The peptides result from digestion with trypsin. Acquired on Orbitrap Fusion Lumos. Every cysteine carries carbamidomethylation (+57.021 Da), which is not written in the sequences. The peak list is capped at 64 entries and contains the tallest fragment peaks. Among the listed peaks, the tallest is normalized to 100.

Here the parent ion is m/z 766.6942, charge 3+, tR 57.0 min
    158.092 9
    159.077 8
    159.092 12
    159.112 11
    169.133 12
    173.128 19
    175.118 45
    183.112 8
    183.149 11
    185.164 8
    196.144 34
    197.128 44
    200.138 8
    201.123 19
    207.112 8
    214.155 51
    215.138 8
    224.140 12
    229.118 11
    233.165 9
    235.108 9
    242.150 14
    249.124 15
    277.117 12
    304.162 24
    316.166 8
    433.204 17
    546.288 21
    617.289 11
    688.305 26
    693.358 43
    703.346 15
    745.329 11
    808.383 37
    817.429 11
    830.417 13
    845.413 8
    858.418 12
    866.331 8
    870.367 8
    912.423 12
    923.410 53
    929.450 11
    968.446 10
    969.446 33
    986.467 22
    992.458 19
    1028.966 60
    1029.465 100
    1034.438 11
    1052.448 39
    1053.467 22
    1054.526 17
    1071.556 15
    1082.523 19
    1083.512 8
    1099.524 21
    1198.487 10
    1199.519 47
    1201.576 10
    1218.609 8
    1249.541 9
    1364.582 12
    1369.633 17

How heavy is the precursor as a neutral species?
2297.061 Da, from (m/z − 1.00728) × 3.

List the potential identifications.
  QLPFRGDDGIFEDDFIEER, 99%

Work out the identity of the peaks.
- y1-NH3, 158.092
- y1, 175.118
- a2, 214.155
- b2-H2O, 224.140
- b2, 242.150
- internal FE-CO, 249.124
- internal FE, 277.117
- y2, 304.162
- y3, 433.204
- y4, 546.288
- internal PFRGDD, 688.305
- y5, 693.358
- y6, 808.383
- b8-NH3, 912.423
- y7, 923.410
- b8, 929.450
- b9-NH3, 969.446
- b9, 986.467
- y17(2+), 1028.966
- y17(2+)+i, 1029.465
- y8-H2O, 1034.438
- y8, 1052.448
- b18-H2O(2+), 1053.467
- b10-NH3, 1082.523
- y9, 1199.519
- y11, 1369.633